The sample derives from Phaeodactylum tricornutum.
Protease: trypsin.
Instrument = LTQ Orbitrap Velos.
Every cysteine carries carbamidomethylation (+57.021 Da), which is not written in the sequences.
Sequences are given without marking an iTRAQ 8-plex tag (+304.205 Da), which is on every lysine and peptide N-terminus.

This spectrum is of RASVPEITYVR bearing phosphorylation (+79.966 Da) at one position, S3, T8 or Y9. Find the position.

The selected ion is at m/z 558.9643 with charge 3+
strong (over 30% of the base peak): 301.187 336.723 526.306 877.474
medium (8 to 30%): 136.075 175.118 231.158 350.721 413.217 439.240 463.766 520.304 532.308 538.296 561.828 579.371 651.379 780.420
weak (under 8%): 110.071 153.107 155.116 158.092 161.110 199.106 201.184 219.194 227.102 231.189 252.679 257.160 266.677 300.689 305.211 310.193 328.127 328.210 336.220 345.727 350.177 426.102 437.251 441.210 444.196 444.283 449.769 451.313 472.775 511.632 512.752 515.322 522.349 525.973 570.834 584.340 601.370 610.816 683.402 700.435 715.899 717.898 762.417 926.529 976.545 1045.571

y4 at 538.296, y5 at 651.379 and y7 at 877.474 can be explained by S3 but not by T8. y4 at 538.296, y5 at 651.379 and y7 at 877.474 can be matched with the modification on S3, but not with it on Y9. The modification resides on S3; written in full, RAS[Phospho]VPEITYVR.

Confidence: 99%
Annotated peaks: immonium Y 136.08, y1-17 158.09, y1 175.12, internal PE-28 199.11, internal PE 227.10, b1^2 231.16, y2-17 257.16, b2^2 266.68, b3-98^2 301.19, tag ion 305.21, b3^2 350.18, b4-98^2 350.72, y3 437.25, y7^2 439.24, b6-98^2 463.77, b6^2 512.75, b2-17 515.32, prec-98^3 526.31, y4 538.30, b8-98^2 570.83, b3-98 601.37, b8-18^2 610.82, y5 651.38, b4-98 700.44, y6-18 762.42, y6 780.42, y7 877.47, b6-98 926.53, y8 976.55, y9-98 1045.57